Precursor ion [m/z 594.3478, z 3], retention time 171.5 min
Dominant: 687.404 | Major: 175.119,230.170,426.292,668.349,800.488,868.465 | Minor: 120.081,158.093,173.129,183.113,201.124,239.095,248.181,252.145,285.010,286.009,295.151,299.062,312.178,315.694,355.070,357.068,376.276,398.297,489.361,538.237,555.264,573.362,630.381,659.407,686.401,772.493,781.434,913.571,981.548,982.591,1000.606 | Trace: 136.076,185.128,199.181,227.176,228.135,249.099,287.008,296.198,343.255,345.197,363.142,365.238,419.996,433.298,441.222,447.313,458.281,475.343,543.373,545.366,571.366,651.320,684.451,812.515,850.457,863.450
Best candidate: [TMT6plex]-PVFGGILSLINEHR
Confidence in the match: 0.99
Mods: a TMT 6/10/11-plex tag on the N-terminus | Formula: C79[13C]4H134N21[15N]O21 | Monoisotopic mass: 1780.0198 Da | Mass error: +1.0 ppm | Backbone bonds with an ion: 12 of 13 | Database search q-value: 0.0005 | Protein's organism: Homo sapiens | Termini: one end was not made by the enzyme
Fragment matches: 120.081: imm F; 158.093: y1-NH3; 173.129: LS-CO internal; 175.119: y1; 183.113: LS-H2O internal; 199.181: IL-CO internal; 201.124: LS internal; 227.176: IL internal; 228.135: IN internal; 230.170: whole tag; 295.151: y2-NH3; 312.178: y2; 398.297: a2; 426.292: b2; 441.222: y3; 538.237: y4-NH3; 545.366: a3; 555.264: y4; 573.362: b3; 630.381: b4; 651.320: y5-NH3; 659.407: a5; 668.349: y5; 687.404: b5; 772.493: a6; 781.434: y6; 800.488: b6; 850.457: y7-H2O; 868.465: y7; 913.571: b7; 981.548: y8; 982.591: b8-H2O; 1000.606: b8

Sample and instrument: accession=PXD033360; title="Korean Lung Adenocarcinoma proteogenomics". Species: Homo sapiens. Protein digestion was performed with trypsin. Recorded with HCD fragmentation (instrument: Q Exactive).